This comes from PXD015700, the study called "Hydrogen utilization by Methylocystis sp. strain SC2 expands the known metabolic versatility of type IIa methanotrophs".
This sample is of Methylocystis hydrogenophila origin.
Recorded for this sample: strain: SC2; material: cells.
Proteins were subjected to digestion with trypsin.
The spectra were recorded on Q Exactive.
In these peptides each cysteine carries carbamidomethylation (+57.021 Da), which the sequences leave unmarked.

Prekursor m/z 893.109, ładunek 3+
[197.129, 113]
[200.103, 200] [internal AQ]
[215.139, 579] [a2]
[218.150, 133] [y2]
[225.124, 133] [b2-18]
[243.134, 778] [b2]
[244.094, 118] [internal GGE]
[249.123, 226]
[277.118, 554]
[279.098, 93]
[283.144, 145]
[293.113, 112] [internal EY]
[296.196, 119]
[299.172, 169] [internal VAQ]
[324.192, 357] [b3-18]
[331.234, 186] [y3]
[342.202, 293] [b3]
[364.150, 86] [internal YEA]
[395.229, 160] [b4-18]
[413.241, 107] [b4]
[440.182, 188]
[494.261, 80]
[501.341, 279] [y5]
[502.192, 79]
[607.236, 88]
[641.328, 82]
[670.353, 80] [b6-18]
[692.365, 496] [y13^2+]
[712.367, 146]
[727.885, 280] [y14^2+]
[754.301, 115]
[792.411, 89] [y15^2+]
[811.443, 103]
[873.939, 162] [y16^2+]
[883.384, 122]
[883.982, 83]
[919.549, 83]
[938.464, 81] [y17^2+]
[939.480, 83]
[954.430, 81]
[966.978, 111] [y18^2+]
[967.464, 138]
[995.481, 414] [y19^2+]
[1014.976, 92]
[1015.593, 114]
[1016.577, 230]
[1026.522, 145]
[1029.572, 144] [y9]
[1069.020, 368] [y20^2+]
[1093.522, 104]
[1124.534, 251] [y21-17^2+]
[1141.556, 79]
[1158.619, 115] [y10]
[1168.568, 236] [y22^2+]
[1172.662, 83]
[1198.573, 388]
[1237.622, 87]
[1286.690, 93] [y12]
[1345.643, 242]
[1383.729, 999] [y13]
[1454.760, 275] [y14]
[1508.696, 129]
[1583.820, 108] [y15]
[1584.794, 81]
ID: ELVAQFGGEYEAPGAEHYLDGILAK - 0.99
Mods: none
Chemical formula: C122H181N29O39
Calculated monoisotopic mass: 2676.3071 Da
Precursor neutral mass: 2676.305 Da
Likely co-fragmented peptide: FEYFGDSQVAFEAFK [z=2] - b2 277.118, b3 440.182, y4 494.261, y5 641.328, y6 712.367, y9 1026.522, y10 1141.556, y11 1198.573, y12 1345.643